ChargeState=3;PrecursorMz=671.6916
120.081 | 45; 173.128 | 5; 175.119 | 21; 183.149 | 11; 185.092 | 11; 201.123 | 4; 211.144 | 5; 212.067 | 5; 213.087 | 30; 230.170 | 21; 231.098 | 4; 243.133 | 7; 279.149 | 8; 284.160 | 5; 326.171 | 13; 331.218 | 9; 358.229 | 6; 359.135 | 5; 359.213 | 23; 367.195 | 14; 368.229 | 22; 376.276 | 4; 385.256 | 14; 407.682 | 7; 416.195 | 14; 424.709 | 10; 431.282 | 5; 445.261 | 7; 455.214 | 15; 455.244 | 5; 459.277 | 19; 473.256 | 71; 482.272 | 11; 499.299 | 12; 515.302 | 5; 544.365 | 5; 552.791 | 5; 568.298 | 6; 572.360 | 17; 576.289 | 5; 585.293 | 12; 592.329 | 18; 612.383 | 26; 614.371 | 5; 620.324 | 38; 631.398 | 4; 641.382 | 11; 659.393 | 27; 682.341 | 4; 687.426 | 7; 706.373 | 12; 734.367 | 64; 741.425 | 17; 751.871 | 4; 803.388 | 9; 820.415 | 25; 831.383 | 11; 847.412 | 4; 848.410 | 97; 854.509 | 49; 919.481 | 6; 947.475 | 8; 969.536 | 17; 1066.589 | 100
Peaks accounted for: {"y1": 175.119, "y3": 385.256, "y4": 499.299, "y5": 612.383, "y6": 741.425, "y7": 854.509, "y8": 969.536, "y9": 1066.589, "b1": 359.213, "b2": 473.256, "b3": 620.324, "b4": 734.367, "b5": 848.410, "b6": 947.475, "y3-NH3": 368.229, "y4-NH3": 482.272, "b2-H2O": 455.244, "b5-NH3": 831.383, "a1": 331.218, "a2": 445.261, "a3": 592.329, "a4": 706.373, "a5": 820.415, "a6": 919.481, "PI-CO internal": 183.149, "PD-CO internal": 185.092, "PI internal": 211.144, "PD internal": 213.087, "LE internal": 243.133, "PDL internal": 326.171, "PDLE internal": 455.214, "PDLEL internal": 568.298, "PDLELN internal": 682.341, "imm(F)": 120.081, "intact tag": 230.170}
Leading candidate: [+229.1629]-ENFNNVPDLELNPIR - very strong, 99%
Elemental formula: C86[13C]4H142N23[15N]O28 | Theoretical neutral mass: 2012.0530 Da | Precursor error: -0.0 ppm | Intensity explained: 78% | Backbone bonds with an ion: 13 of 14 | Source protein: Calcineurin B homologous protein 3 (TESC, Q96BS2) | Species: Homo sapiens | Neutral mass: 2012.053 Da

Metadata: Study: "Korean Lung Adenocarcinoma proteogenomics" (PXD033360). Sample origin: Homo sapiens. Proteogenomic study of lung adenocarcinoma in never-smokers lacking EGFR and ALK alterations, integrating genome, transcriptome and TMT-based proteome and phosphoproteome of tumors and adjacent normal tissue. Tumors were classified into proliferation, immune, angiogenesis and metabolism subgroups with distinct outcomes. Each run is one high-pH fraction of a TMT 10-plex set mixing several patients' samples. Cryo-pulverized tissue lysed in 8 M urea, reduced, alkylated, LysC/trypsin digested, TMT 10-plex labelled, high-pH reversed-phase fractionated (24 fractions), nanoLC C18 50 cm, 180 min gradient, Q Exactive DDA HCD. Conditions of this sample: material: lung tissue; clinical group: never-smoker lung adenocarcinoma without EGFR or ALK alteration; extract: tryptic peptides, high-pH reversed-phase fraction, global proteome; fraction: 5. Protein digestion was performed with trypsin. Fragmentation by HCD; spectra measured on Q Exactive.